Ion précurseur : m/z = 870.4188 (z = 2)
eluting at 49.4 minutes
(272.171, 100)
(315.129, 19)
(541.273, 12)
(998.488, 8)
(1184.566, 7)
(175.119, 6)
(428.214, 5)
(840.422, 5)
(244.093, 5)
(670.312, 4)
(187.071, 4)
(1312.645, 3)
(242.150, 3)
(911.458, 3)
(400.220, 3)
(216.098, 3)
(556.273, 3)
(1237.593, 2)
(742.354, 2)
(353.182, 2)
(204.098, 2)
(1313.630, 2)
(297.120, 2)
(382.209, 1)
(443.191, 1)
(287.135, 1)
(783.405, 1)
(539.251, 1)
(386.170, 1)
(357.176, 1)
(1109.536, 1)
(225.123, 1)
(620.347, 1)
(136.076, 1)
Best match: ADQIQWSAGIEPGDPR
Est. probability: 99%
Mods: none | Theoretical neutral mass: 1738.8275 Da | Mass error: -2.5 ppm | Explained intensity: 91% | Cleavages seen: 12 of 15
Fragment matches:
mz,ion
175.119,y1
272.171,y2
541.273,y5
670.312,y6
783.405,y7
840.422,y8
911.458,y9
998.488,y10
1184.566,y11
187.071,b2
315.129,b3
428.214,b4
556.273,b5
742.354,b6
297.120,b3-H2O
539.251,b5-NH3
287.135,a3
400.220,a4
216.098,internal SAG
242.150,internal QI
244.093,internal DQ
357.176,internal DQI

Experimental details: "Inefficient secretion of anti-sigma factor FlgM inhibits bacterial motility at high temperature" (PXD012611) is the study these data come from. Sample species: Escherichia coli. Proteins were proteolysed with trypsin. What were the spectra measured on? Q Exactive.